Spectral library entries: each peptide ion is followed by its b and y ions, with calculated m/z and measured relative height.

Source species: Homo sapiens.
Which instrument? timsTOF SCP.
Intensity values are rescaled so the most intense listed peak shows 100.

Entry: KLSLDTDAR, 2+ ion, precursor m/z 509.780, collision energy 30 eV
[246.156,64] [y2]
[361.183,42] [y3]
[442.302,60] [b4]
[462.231,91] [y4]
[577.258,50] [y5]
[690.342,31] [y6]
[773.404,72] [b7]
[777.374,100] [y7]
[844.441,31] [b8]
[890.458,44] [y8]

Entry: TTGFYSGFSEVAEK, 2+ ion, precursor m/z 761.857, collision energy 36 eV
[260.124,88] [b3]
[276.155,51] [y2]
[347.193,48] [y3]
[407.193,67] [b4]
[446.261,98] [y4]
[570.256,45] [b5]
[575.304,38] [y5]
[657.288,63] [b6]
[662.336,80] [y6]
[714.309,45] [b7]
[809.404,62] [y7]
[866.425,100] [y8]
[953.457,76] [y9]
[1116.521,34] [y10]
[1320.611,16] [y12]

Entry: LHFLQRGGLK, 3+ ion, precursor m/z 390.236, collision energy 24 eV
[251.150,52] [b2]
[374.240,38] [y4]
[386.245,60] [y7++]
[398.219,70] [b3]
[455.256,100] [b8++]
[459.780,36] [y8++]
[528.309,87] [y9++]
[658.399,76] [y6]
[771.484,49] [y7]
[909.505,26] [b8]
[918.552,18] [y8]

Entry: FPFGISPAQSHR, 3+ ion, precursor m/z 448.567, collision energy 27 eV
[299.656,91] [y5++]
[312.178,49] [y2]
[348.183,95] [y6++]
[391.699,65] [y7++]
[392.197,65] [b3]
[399.210,80] [y3]
[448.241,91] [y8++]
[449.218,48] [b4]
[476.752,88] [y9++]
[527.268,100] [y4]
[550.286,66] [y10++]
[562.302,38] [b5]
[598.306,41] [y5]
[598.812,67] [y11++]
[649.334,56] [b6]
[695.358,53] [y6]
[782.390,53] [y7]
[817.424,70] [b8]
[895.474,20] [y8]
[952.496,48] [y9]

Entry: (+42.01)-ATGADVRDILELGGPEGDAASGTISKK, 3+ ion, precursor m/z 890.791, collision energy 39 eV
[471.238,100] [b9++]
[527.780,17] [b10++]
[557.257,59] [b6]
[582.299,7] [y12++]
[592.301,31] [b11++]
[630.825,71] [y13++]
[648.843,78] [b12++]
[659.336,61] [y14++]
[720.425,72] [y7]
[744.389,37] [y16++]
[791.462,46] [y8]
[862.499,77] [y9]
[941.469,19] [b9]
[1107.092,51] [y22++]
[1183.595,50] [b11]

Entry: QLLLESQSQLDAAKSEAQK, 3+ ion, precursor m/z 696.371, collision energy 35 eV
[242.150,79] [b2]
[346.208,65] [y3]
[355.234,67] [b3]
[468.318,51] [b4]
[474.243,38] [y9++]
[475.251,55] [y4]
[530.785,100] [y10++]
[562.283,54] [y5]
[638.331,88] [y12++]
[684.393,40] [b6]
[690.378,56] [y6]
[702.360,96] [y13++]
[745.876,78] [y14++]
[761.415,46] [y7]
[763.415,46] [b14++]
[806.931,54] [b15++]
[810.397,75] [y15++]
[812.451,63] [b7]
[832.452,83] [y8]
[866.939,72] [y16++]
[899.483,51] [b8]
[923.481,68] [y17++]
[947.479,65] [y9]
[980.023,82] [y18++]
[1060.563,41] [y10]
[1275.654,50] [y12]

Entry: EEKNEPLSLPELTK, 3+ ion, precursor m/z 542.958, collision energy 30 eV
[361.245,51] [y3]
[501.230,38] [b4]
[587.340,68] [y5]
[630.273,100] [b5]
[700.424,58] [y6]
[787.456,28] [y7]
[927.442,38] [b8]

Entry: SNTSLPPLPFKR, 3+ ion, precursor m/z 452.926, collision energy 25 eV
[390.162,100] [b4]
[427.766,69] [y7++]
[547.335,29] [y4]
[757.472,54] [y6]
[854.525,28] [y7]

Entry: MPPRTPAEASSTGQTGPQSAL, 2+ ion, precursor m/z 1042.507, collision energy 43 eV
[482.254,42] [b4]
[515.282,67] [y5]
[572.304,39] [y6]
[583.302,96] [b5]
[673.352,67] [y7]
[751.392,100] [b7]
[801.410,91] [y8]
[1512.711,82] [b15]